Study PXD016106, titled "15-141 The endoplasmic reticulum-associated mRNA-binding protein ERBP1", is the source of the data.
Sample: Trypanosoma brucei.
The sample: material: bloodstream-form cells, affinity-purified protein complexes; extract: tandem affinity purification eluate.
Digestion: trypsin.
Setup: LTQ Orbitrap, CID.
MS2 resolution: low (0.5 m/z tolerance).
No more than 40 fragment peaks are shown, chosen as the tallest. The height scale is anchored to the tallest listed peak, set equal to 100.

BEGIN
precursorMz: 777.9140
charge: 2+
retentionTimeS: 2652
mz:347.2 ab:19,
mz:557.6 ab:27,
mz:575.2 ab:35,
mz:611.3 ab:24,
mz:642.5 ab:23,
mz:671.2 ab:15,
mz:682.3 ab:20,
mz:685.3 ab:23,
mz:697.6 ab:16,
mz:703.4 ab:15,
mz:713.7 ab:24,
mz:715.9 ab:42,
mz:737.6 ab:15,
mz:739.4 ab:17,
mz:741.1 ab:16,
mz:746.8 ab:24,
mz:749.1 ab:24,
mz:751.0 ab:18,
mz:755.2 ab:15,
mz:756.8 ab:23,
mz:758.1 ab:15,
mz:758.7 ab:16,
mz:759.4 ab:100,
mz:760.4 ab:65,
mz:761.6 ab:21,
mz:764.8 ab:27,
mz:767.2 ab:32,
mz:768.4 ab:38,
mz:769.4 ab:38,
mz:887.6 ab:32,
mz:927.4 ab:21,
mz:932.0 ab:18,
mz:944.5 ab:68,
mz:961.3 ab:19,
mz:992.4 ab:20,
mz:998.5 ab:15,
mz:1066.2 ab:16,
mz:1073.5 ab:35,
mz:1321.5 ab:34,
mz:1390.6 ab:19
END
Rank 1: [-17.0265]-QKELEGVC[+57.0215]APILSK, 0.99
Chemical formula: C68H115N17O22S | Cleavages seen: 8 of 13 | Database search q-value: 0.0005 | Order not fixed by the main ion series: Q1-L4, P10-I11, S13-K14
Labelled peaks: 347.2 is y3 | 557.6 is y5 | 611.3 is b5 | 739.4 is a7 | 767.2 is b7 | 887.6 is y8 | 927.4 is b8 | 944.5 is y9 | 998.5 is b9 | 1073.5 is y10 | 1321.5 is b12 | 1390.6 is b13-H2O